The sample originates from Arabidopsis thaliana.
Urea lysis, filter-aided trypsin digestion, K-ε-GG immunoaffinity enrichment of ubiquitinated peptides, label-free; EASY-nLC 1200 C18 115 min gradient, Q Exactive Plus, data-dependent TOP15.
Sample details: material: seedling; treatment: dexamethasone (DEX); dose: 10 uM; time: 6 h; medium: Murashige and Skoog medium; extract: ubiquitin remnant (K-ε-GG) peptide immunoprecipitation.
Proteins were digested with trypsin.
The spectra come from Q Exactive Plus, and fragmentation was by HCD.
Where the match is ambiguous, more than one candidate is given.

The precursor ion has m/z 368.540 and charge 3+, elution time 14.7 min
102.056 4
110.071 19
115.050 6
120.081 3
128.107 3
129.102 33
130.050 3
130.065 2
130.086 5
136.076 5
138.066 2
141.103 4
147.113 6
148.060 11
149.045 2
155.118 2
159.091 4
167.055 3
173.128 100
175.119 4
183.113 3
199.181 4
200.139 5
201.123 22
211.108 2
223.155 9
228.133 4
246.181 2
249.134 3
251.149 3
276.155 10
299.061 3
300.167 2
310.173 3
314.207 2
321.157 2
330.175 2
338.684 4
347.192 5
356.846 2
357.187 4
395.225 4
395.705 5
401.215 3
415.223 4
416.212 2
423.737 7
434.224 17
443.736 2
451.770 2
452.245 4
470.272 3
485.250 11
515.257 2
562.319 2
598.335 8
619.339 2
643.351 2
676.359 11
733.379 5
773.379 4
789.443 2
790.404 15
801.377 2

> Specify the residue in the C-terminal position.
E = glutamate.

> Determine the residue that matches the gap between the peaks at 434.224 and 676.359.
The residue mass of lysine (K) with a diglycine remnant of ubiquitin is 242.138, which matches the gap of 242.135.

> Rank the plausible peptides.
- SLINK[+114.0429]SAKE (99%)

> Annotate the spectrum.
m/z 148.060: y1
m/z 276.155: y2
m/z 347.192: y3
m/z 434.224: y4
m/z 676.359: y5
m/z 338.684: y5²⁺
m/z 790.404: y6
m/z 395.705: y6²⁺
m/z 452.245: y7²⁺
m/z 201.123: b2
m/z 314.207: b3
m/z 130.050: y1-H2O
m/z 416.212: y4-H2O
m/z 773.379: y6-NH3
m/z 443.736: y7-NH3²⁺
m/z 183.113: b2-H2O
m/z 173.128: a2
m/z 200.139: internal-AK
m/z 228.133: internal-IN
m/z 330.175: internal-K[+114.0429]S
m/z 357.187: internal-NK[+114.0429]
m/z 401.215: internal-K[+114.0429]SA
m/z 470.272: internal-INK[+114.0429]
m/z 515.257: internal-NK[+114.0429]SA
m/z 102.056: Imm-E